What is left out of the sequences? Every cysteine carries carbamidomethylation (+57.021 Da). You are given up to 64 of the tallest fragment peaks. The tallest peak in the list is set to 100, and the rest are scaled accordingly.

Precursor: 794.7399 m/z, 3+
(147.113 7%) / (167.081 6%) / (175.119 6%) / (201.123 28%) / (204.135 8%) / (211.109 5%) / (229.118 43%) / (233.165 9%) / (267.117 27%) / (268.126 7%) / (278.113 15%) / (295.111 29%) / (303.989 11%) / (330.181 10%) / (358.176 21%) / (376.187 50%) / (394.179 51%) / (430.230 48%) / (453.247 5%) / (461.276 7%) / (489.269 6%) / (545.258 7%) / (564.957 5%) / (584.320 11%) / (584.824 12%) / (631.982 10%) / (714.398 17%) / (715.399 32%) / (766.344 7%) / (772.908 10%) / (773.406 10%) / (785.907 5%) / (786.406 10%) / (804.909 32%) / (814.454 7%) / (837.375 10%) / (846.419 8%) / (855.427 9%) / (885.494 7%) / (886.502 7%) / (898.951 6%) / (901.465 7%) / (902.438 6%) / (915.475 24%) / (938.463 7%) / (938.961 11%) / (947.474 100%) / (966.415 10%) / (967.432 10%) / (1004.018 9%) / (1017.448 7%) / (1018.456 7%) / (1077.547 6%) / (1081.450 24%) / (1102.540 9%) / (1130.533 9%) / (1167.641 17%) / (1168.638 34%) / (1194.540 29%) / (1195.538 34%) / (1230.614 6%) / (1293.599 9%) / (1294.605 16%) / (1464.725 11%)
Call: EVFLPSTPGLGM[Oxidation]HVEVKDPEGK - 0.99
Molecular formula: C106H168N26O34S | Theoretical neutral mass: 2381.1937 Da | Mass error: +1.8 ppm | Matched intensity: 45% | Bonds covered: 11 of 21 | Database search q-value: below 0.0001 | From protein: TMED4 protein (TMED4, A4FV10) | Protein positions: 80-101 | Observed mass: 2381.198 Da
Assignments:
m/z 947.474: y18++
m/z 376.187: b3
m/z 430.230: y4
m/z 229.118: b2
m/z 804.909: y15++
m/z 201.123: a2
m/z 915.475: y18-CH4SO++
m/z 358.176: b3-H2O
m/z 938.961: y18-NH3++
m/z 773.406: p-CH4SO+++
m/z 772.908: y15-CH4SO++
m/z 855.427: b16++
m/z 1004.018: y19++
m/z 204.135: y2
m/z 147.113: y1
m/z 545.258: y5
m/z 938.463: y18-H2O++
m/z 461.276: a4
m/z 901.465: y8
m/z 898.951: y17++
m/z 489.269: b4
m/z 1077.547: y20++
m/z 211.109: b2-H2O

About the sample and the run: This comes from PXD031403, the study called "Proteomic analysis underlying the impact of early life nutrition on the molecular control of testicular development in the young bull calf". Organism(s): Bos taurus. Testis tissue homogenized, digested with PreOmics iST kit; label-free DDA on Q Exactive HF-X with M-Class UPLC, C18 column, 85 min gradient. The sample: material: testes parenchyma. Digestion was done with trypsin. How were the ions fragmented? By HCD.